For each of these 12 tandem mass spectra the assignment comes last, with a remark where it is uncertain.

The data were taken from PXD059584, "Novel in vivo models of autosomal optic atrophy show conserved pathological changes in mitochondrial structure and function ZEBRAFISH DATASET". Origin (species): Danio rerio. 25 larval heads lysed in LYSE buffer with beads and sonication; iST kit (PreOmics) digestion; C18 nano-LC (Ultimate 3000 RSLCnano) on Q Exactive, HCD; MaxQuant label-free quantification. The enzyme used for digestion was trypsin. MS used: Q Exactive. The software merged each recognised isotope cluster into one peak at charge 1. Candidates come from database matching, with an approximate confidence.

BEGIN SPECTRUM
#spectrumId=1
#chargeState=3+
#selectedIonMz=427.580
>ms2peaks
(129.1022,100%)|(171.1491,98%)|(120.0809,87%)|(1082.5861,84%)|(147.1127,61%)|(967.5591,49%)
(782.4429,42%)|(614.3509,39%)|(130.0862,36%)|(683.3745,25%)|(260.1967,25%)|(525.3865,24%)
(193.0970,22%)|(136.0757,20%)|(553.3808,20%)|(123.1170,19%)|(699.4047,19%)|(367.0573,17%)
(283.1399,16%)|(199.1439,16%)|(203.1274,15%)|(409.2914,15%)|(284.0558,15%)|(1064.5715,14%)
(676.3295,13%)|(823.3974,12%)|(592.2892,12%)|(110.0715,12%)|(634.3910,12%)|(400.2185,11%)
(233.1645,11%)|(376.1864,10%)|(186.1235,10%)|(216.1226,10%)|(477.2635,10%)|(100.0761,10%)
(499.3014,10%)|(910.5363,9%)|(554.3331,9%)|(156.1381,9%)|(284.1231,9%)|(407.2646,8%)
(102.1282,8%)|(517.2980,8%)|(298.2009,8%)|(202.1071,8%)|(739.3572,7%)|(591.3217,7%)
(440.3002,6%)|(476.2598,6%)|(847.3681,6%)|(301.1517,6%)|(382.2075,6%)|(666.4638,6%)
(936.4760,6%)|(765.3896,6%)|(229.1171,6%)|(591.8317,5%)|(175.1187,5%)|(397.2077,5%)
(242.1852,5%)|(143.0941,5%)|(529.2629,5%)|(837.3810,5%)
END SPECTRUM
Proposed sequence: VVN[Deamidated]GKVEFFLK (almost certain, 99%)
Monoisotopic mass: 1279.7176 Da
Bonds covered: 9 of 10
Protein: Chromobox homolog 3a (HP1 gamma homolog, Drosophila) (cbx3a, F1QNF2)
Neutral mass: 1279.718 Da
Order not shown by the fragments: none
Peaks accounted for:
- 129.1022: y1-H2O
- 171.1491: a2
- 120.0809: imm(F)
- 1082.5861: y9
- 147.1127: y1
- 967.5591: y8
- 782.4429: y6
- 130.0862: y1-NH3
- 683.3745: y5
- 260.1967: y2
- 199.1439: b2
- 1064.5715: y9-H2O
- 400.2185: int. VN[Deamidated]GK
- 376.1864: int. VEF
- 186.1235: int. GK
- 910.5363: y7
- 554.3331: y4
- 407.2646: y3
- 301.1517: int. N[Deamidated]GK
- 229.1171: int. VE
- 242.1852: y2-H2O

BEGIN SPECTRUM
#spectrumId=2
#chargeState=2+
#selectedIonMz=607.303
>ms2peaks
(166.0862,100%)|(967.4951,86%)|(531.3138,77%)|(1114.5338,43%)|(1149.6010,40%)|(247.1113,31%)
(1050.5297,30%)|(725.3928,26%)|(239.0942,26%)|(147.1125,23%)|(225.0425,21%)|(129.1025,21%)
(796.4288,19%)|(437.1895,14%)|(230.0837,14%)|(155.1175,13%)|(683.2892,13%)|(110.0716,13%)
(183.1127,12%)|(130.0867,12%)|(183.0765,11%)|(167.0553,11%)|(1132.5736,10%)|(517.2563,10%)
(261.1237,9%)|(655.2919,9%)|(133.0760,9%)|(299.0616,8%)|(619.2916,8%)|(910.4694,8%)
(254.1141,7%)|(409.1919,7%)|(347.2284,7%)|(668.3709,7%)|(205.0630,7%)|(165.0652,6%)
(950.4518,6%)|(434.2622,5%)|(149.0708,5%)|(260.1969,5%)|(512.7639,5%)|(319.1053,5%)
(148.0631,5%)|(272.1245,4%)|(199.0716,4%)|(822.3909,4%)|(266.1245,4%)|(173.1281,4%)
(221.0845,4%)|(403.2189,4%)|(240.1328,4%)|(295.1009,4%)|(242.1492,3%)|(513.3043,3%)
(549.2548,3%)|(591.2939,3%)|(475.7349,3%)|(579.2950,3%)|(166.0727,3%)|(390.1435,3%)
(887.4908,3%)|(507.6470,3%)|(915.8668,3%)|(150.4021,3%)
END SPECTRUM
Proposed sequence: VM[Oxidation]GNAGHPSSLK (almost certain, 99%)
Monoisotopic mass: 1212.5921 Da
Bonds covered: 11 of 11
Neutral mass: 1212.591 Da
Order not shown by the fragments: none
Peaks accounted for:
- 967.4951: y10
- 531.3138: y5
- 1114.5338: y11
- 247.1113: b2
- 1050.5297: y11-CH4SO
- 725.3928: y7
- 147.1125: y1
- 129.1025: y1-H2O
- 796.4288: y8
- 683.2892: b7
- 110.0716: imm(H)
- 183.1127: b2-CH4SO
- 130.0867: y1-NH3
- 619.2916: b7-CH4SO
- 910.4694: y9
- 254.1141: int. PSS-H2O
- 347.2284: y3
- 668.3709: y6
- 205.0630: int. M[Oxidation]G
- 434.2622: y4
- 260.1969: y2
- 319.1053: int. M[Oxidation]GN
- 272.1245: int. PSS
- 266.1245: int. AGH
- 240.1328: b3-CH4SO
- 513.3043: y5-H2O
- 549.2548: y11-NH3++
- 475.7349: y10-NH3++
- 390.1435: int. M[Oxidation]GNA

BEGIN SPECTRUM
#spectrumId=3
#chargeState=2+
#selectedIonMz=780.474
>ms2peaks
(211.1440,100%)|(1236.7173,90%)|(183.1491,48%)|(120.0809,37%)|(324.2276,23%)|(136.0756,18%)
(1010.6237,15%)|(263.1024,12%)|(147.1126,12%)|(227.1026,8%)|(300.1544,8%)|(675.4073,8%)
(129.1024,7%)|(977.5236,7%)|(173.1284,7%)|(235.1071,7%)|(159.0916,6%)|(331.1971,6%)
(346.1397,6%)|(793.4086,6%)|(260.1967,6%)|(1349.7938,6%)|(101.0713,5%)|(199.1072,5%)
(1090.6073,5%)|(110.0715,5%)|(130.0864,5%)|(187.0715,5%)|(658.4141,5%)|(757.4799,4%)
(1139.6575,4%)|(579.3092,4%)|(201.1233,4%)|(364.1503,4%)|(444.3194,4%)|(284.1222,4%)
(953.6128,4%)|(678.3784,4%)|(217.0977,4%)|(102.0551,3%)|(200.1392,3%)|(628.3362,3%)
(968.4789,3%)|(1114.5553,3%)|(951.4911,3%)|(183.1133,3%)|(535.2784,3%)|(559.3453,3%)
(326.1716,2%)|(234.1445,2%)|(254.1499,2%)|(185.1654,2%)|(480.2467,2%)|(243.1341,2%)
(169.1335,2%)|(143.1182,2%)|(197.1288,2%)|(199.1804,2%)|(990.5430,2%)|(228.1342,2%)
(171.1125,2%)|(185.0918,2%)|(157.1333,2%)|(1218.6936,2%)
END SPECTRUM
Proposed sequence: PLLPEGPVVVDALLK (almost certain, 99%)
Monoisotopic mass: 1558.9334 Da
Bonds covered: 10 of 14
Protein: Titin isoform X1 (ttn.2, A0AC58GHF7)
Neutral mass: 1558.933 Da
Order not shown by the fragments: P1-L2, G6-V8, A12-L13
Peaks accounted for:
- 211.1440: b2
- 1236.7173: y12
- 183.1491: a2
- 324.2276: b3
- 1010.6237: y10
- 147.1126: y1
- 227.1026: int. PE
- 300.1544: int. DAL
- 675.4073: y13++
- 129.1024: y1-H2O
- 260.1967: y2
- 1349.7938: y13
- 199.1072: int. PE-CO
- 130.0864: y1-NH3
- 187.0715: int. EG
- 658.4141: y6
- 757.4799: y7
- 1139.6575: y11
- 579.3092: int. PEGPVV
- 444.3194: y4
- 284.1222: int. PEG
- 102.0551: imm(E)
- 559.3453: y5
- 254.1499: int. GPV
- 480.2467: int. PEGPV
- 169.1335: int. PV-CO
- 197.1288: int. PV

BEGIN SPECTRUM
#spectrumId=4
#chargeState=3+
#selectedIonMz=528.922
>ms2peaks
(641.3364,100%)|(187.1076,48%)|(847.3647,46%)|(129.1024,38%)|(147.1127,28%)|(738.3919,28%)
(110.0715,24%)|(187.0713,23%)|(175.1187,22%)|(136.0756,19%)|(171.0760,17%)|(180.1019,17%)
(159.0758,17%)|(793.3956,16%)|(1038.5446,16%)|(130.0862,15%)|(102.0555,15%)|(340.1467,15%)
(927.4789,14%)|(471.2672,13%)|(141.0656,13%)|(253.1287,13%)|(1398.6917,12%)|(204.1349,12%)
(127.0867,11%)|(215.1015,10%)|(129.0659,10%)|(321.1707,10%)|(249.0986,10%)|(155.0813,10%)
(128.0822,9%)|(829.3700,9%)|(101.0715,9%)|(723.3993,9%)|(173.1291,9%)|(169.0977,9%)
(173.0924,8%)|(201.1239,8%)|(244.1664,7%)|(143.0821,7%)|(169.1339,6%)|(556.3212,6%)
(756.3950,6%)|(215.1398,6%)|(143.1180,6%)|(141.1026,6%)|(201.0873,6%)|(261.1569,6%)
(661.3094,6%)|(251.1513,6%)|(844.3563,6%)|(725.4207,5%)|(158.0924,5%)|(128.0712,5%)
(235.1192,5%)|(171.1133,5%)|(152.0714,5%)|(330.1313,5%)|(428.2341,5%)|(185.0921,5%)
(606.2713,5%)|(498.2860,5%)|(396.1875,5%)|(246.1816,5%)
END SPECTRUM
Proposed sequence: GEAGPHGPSGPP[Oxidation]GPAGAR (about even, 40%)
Neutral mass: 1583.744 Da
Peaks accounted for:
- 641.3364: y7
- 847.3647: b10
- 738.3919: y8
- 110.0715: imm(H)
- 187.0713: b2
- 175.1187: y1
- 159.0758: a2
- 102.0555: imm(E)
- 471.2672: y5
- 1398.6917: y16
- 321.1707: y7++
- 829.3700: b10-H2O
- 661.3094: b16-H2O++
- 158.0924: y1-NH3
- 606.2713: b7
- 396.1875: int. P[Oxidation]GPAG

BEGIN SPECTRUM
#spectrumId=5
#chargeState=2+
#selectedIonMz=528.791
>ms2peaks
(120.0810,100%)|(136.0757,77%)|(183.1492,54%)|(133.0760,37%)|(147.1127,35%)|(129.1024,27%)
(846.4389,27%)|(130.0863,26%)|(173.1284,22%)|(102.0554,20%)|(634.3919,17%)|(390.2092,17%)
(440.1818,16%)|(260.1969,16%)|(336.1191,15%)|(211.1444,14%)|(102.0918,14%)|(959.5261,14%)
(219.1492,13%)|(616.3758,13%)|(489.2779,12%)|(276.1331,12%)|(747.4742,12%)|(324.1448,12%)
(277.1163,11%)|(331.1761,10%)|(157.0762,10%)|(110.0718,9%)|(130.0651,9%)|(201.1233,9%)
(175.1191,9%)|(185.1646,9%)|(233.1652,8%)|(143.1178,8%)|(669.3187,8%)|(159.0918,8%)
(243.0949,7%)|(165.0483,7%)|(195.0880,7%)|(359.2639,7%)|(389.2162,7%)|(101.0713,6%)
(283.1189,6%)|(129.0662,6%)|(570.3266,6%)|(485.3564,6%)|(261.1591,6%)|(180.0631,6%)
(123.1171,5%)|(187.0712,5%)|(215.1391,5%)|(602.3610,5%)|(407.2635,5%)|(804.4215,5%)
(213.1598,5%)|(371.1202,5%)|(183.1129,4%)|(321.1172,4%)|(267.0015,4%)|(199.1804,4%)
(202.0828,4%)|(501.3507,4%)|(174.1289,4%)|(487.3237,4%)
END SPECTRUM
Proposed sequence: PLFEYFIK (almost certain, 99%)
Monoisotopic mass: 1055.5692 Da
Bonds covered: 6 of 7
Protein: Isoleucine--tRNA ligase, cytoplasmic (iars1, A0A8N7UZX0)
Neutral mass: 1055.567 Da
Order not shown by the fragments: F3-E4
Peaks accounted for:
- 120.0810: imm(F)
- 136.0757: imm(Y)
- 183.1492: a2
- 147.1127: y1
- 129.1024: y1-H2O
- 846.4389: y6
- 130.0863: y1-NH3
- 102.0554: imm(E)
- 440.1818: int. FEY
- 260.1969: y2
- 211.1444: b2
- 959.5261: y7
- 277.1163: int. FE
- 233.1652: int. LF-CO
- 570.3266: y4
- 261.1591: int. LF
- 407.2635: y3

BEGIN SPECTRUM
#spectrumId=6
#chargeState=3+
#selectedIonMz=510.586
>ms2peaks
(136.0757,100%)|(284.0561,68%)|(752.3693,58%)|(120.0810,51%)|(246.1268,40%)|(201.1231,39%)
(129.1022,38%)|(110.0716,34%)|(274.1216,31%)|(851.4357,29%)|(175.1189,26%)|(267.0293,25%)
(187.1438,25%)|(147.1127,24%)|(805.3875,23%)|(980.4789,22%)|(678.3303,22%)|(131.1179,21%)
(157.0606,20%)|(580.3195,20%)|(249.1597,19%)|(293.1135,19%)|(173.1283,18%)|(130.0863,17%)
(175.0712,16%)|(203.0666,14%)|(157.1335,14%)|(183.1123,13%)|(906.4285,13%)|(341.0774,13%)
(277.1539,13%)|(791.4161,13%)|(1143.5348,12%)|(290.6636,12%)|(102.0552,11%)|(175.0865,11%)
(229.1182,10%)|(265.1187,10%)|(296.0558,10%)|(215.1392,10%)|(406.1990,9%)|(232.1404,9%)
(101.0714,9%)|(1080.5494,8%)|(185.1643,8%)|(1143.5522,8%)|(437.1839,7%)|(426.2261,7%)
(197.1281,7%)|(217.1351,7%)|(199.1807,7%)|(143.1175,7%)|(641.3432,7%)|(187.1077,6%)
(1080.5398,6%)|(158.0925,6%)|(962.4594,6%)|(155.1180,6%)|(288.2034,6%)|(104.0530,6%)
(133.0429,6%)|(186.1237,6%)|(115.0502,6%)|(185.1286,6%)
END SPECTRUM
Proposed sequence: IC[Carbamidomethyl]LYEVGDYK[Carbamidomethyl]GR (more likely than not, 75%)
Neutral mass: 1528.736 Da
Peaks accounted for:
- 136.0757: imm(Y)
- 752.3693: y6
- 246.1268: a2
- 274.1216: b2
- 851.4357: y7
- 175.1189: y1
- 980.4789: y8
- 580.3195: y4
- 1143.5348: y9
- 290.6636: y4++
- 102.0552: imm(E)
- 406.1990: int. LYE
- 232.1404: y2
- 437.1839: int. C[Carbamidomethyl]LY
- 426.2261: y7++
- 158.0925: y1-NH3
- 133.0429: imm(C(cam))

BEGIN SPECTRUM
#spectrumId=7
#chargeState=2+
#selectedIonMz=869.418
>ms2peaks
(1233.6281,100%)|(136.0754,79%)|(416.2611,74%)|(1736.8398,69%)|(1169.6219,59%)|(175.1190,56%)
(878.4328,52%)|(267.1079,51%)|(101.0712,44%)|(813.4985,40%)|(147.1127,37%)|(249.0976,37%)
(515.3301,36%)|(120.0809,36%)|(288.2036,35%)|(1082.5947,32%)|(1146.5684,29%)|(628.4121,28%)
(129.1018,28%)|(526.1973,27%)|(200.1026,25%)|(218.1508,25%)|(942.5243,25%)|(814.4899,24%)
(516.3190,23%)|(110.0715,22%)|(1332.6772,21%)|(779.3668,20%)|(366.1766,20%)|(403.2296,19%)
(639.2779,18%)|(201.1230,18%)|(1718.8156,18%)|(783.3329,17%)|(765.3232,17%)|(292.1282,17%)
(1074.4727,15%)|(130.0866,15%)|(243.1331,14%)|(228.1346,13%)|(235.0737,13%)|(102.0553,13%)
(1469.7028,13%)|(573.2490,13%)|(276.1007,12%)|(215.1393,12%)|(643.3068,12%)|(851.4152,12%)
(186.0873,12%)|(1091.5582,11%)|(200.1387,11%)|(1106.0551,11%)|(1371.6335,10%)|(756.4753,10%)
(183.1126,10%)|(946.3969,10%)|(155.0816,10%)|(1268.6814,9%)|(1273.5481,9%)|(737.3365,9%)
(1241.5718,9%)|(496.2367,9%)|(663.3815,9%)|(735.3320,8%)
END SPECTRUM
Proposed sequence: EHVEEINELFYDAK selected as M+2 (almost certain, 98%)
Monoisotopic mass: 1734.8101 Da
Bonds covered: 7 of 13
Protein: RuvB-like 1 (ruvbl1, Q8AWW7)
Neutral mass: 1736.821 Da (M+2 peak)
Order not shown by the fragments: E1-H2, E4-I6, N7-L9, Y11-D12
Peaks accounted for:
- 136.0754: imm(Y)
- 267.1079: b2
- 147.1127: y1
- 249.0976: b2-H2O
- 120.0809: imm(F)
- 129.1018: y1-H2O
- 218.1508: y2
- 110.0715: imm(H)
- 366.1766: b3
- 201.1230: y2-NH3
- 130.0866: y1-NH3
- 102.0553: a1
- 1469.7028: y12
- 643.3068: y5
- 200.1387: y2-H2O
- 737.3365: b6
- 496.2367: y4

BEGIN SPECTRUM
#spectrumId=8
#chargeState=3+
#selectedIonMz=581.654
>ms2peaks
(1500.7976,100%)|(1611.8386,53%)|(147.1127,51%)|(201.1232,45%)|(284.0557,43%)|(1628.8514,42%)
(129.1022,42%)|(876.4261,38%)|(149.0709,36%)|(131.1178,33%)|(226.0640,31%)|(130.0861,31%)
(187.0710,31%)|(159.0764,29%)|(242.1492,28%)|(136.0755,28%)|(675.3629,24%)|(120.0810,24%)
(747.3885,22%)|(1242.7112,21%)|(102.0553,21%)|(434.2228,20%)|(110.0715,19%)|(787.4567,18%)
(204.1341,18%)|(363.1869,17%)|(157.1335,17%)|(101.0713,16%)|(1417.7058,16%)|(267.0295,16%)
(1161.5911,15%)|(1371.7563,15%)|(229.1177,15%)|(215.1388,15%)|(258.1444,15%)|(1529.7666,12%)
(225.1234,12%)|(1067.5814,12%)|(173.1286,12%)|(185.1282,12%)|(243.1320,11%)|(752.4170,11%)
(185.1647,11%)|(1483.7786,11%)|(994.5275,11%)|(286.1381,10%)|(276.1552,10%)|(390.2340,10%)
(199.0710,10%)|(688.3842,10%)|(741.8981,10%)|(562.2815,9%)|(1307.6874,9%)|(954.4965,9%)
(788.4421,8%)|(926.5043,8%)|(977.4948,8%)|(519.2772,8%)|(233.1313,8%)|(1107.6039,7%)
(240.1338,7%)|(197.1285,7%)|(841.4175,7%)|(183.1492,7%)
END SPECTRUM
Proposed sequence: LQEEARNLLLQASEK selected as M+1 (almost certain, 99%)
Monoisotopic mass: 1740.9370 Da
Bonds covered: 12 of 14
Protein: Laminin subunit beta-1 (lamb1a, Q8JHV7)
Neutral mass: 1741.940 Da (M+1 peak)
Order not shown by the fragments: A5-N7
Peaks accounted for:
- 1500.7976: y13
- 1611.8386: y14-NH3
- 147.1127: y1
- 1628.8514: y14
- 129.1022: y1-H2O
- 130.0861: y1-NH3
- 242.1492: b2
- 675.3629: y6
- 1242.7112: y11
- 102.0553: imm(E)
- 434.2228: y4
- 363.1869: y3
- 101.0713: imm(Q)
- 1371.7563: y12
- 258.1444: y2-H2O
- 225.1234: b2-NH3
- 1067.5814: b9
- 1483.7786: y13-NH3
- 276.1552: y2
- 741.8981: y13-H2O++
- 562.2815: y5
- 954.4965: b8
- 788.4421: y7
- 926.5043: a8
- 841.4175: b7

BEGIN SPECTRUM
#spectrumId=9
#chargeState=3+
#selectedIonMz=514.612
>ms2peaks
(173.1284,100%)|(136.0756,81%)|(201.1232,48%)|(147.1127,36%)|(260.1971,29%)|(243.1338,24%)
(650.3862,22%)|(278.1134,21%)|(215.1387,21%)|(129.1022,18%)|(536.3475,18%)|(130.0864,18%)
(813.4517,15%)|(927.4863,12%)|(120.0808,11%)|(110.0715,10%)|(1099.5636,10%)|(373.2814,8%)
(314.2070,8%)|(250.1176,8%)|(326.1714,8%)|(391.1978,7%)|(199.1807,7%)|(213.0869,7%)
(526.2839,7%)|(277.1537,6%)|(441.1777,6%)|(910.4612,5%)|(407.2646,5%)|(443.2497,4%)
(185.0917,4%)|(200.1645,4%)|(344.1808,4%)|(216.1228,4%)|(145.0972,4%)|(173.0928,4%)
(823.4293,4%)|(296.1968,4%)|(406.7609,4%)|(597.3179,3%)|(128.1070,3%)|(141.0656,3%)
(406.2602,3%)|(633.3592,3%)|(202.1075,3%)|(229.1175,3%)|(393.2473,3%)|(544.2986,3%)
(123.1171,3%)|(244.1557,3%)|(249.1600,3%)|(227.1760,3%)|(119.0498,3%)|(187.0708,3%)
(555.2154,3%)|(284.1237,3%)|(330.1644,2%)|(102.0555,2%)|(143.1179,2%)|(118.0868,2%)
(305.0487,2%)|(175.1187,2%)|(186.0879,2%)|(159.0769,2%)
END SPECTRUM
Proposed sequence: SLIETANYNYIIK (almost certain, 99%)
Monoisotopic mass: 1540.8137 Da
Bonds covered: 11 of 12
Protein: Vitellogenin 2 (vtg2, Q1MTC4)
Neutral mass: 1540.814 Da
Order not shown by the fragments: S1-L2
Peaks accounted for:
- 173.1284: a2
- 136.0756: imm(Y)
- 201.1232: b2
- 147.1127: y1
- 260.1971: y2
- 243.1338: int. IE
- 650.3862: y5
- 278.1134: int. NY
- 215.1387: int. IE-CO
- 129.1022: y1-H2O
- 536.3475: y4
- 130.0864: y1-NH3
- 813.4517: y6
- 927.4863: y7
- 1099.5636: y9
- 373.2814: y3
- 314.2070: b3
- 250.1176: int. NY-CO
- 326.1714: int. IET-H2O
- 391.1978: int. NYI
- 199.1807: int. LI-CO
- 526.2839: b5-H2O
- 277.1537: int. YI
- 441.1777: int. YNY
- 910.4612: y7-NH3
- 443.2497: b4
- 344.1808: int. IET
- 145.0972: int. TA-CO
- 173.0928: int. TA
- 296.1968: b3-H2O
- 597.3179: b6-H2O
- 633.3592: y5-NH3
- 544.2986: b5
- 249.1600: int. YI-CO
- 227.1760: int. LI
- 555.2154: int. NYNY
- 102.0555: imm(E)
- 186.0879: int. AN

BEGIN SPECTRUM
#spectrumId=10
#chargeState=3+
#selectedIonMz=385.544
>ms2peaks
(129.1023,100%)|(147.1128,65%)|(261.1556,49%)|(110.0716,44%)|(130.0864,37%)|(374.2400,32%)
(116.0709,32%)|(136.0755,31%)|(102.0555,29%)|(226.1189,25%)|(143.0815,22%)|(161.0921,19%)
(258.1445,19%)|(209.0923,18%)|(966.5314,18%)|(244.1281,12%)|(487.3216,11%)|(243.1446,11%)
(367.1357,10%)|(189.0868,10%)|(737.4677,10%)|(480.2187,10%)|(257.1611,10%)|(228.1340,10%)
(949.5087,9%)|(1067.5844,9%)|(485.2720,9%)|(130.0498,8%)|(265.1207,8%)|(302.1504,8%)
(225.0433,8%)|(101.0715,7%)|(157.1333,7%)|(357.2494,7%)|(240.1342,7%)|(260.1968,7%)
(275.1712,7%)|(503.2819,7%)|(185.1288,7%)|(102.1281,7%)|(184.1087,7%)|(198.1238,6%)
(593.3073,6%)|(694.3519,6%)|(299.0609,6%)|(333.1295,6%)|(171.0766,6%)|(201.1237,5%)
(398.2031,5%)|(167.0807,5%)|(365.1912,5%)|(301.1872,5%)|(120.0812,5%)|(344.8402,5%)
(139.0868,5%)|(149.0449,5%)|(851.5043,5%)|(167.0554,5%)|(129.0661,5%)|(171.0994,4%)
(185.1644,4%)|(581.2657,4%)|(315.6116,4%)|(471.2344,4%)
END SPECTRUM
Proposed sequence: STDNHIIVQK (almost certain, 99%)
Monoisotopic mass: 1153.6091 Da
Bonds covered: 8 of 9
Protein: Uncharacterized protein tnxba isoform X1 (tnxba, A0AC58HJB9)
Neutral mass: 1153.610 Da
Order not shown by the fragments: H5-I6
Peaks accounted for:
- 129.1023: y1-H2O
- 147.1128: y1
- 110.0716: imm(H)
- 130.0864: y1-NH3
- 374.2400: y3
- 161.0921: a2
- 258.1445: y2-NH3
- 966.5314: y8
- 487.3216: y4
- 367.1357: int. DNH
- 189.0868: b2
- 737.4677: y6
- 480.2187: int. DNHI
- 257.1611: y2-H2O
- 949.5087: y8-NH3
- 1067.5844: y9
- 101.0715: imm(Q)
- 275.1712: y2
- 171.0766: b2-H2O
- 365.1912: int. NHI
- 851.5043: y7

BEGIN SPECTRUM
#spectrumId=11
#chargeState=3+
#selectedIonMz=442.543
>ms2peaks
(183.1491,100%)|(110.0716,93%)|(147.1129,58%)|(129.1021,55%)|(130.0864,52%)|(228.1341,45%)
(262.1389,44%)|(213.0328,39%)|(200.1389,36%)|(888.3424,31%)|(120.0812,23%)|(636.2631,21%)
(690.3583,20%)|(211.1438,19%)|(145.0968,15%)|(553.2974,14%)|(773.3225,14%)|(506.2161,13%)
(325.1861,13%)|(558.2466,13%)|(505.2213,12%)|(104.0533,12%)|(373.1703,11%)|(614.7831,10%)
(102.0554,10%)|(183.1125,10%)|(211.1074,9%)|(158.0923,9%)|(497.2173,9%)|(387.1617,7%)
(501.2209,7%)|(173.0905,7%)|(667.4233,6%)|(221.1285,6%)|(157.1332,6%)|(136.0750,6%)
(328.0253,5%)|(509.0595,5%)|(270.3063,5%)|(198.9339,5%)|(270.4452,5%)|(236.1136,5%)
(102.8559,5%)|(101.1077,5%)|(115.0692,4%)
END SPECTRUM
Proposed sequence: PLNIDHMNEDK (almost certain, 99%)
Monoisotopic mass: 1324.6082 Da
Bonds covered: 9 of 10
Protein: Troponin T type 3b (Skeletal, fast) isoform X2 (tnnt3b, A0AB32TXX1)
Neutral mass: 1324.607 Da
Order not shown by the fragments: N8-E9
Peaks accounted for:
- 183.1491: a2
- 110.0716: imm(H)
- 147.1129: y1
- 129.1021: y1-H2O
- 130.0864: y1-NH3
- 228.1341: int. LN
- 262.1389: y2
- 200.1389: int. LN-CO
- 888.3424: y7
- 636.2631: y5
- 690.3583: b6
- 211.1438: b2
- 553.2974: b5
- 773.3225: y6
- 325.1861: b3
- 558.2466: y9++
- 505.2213: y4
- 104.0533: imm(M)
- 373.1703: y3-H2O
- 614.7831: y10++
- 102.0554: imm(E)
- 497.2173: int. IDHM
- 387.1617: y6++
- 501.2209: y8++
- 101.1077: imm(K)

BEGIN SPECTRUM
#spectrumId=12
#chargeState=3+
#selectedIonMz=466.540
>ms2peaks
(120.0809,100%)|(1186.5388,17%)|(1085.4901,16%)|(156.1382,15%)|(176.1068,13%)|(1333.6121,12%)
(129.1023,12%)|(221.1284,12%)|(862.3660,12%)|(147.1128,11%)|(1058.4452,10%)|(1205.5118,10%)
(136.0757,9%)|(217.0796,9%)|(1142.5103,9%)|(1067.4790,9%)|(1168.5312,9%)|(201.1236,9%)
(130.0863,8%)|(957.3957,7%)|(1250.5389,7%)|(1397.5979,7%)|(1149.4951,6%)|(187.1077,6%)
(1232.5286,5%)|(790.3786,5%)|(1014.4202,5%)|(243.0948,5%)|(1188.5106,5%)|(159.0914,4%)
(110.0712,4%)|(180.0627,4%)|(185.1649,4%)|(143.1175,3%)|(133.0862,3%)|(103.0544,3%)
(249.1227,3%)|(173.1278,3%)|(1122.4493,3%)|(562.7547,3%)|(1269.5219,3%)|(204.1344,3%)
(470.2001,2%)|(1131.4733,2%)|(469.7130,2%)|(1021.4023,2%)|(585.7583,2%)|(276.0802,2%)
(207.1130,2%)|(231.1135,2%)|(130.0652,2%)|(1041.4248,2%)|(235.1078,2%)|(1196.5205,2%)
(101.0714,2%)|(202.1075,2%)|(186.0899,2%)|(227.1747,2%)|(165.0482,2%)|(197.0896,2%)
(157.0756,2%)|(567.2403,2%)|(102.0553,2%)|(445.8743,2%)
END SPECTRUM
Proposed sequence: FTFSLLDAM[Oxidation]NGK with a calcium ion in place of two protons (+37.947 Da); the site is not settled (about even, 40%)
Neutral mass: 1396.598 Da
Peaks accounted for:
- 120.0809: imm(F)
- 1186.5388: y11-CH4SO
- 1085.4901: y10-CH4SO
- 129.1023: y1-H2O
- 221.1284: a2
- 862.3660: b7
- 147.1128: y1
- 130.0863: y1-NH3
- 1250.5389: y11
- 1149.4951: y10
- 187.1077: y2-NH3
- 1232.5286: y11-H2O
- 249.1227: b2
- 204.1344: y2
- 1131.4733: y10-H2O
- 231.1135: b2-H2O